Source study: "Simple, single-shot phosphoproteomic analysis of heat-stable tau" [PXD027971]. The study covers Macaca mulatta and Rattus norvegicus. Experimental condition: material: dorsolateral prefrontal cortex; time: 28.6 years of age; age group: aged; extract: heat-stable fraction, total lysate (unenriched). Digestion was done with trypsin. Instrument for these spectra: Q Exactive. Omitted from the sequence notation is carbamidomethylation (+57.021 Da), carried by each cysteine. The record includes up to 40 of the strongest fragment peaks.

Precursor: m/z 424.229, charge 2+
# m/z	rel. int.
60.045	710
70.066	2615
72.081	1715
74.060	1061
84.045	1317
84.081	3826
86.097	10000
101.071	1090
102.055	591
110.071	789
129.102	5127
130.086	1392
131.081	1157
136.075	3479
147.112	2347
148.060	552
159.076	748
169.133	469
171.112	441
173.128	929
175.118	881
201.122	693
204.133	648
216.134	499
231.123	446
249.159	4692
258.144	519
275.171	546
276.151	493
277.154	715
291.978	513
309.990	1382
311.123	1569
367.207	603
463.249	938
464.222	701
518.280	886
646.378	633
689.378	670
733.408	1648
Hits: {"ASSDIQVK": 0.65, "SASDINLK": 0.20}
Fragment ions, assuming the first: 86.097: immonium L/I, 129.102: y1-H2O, 84.081: immonium K-NH3, 147.112: y1, 72.081: immonium V, 130.086: y1-NH3, 84.045: immonium Q-NH3, 131.081: a2, 101.071: immonium Q, 159.076: b2, 60.045: immonium S, 689.378: y6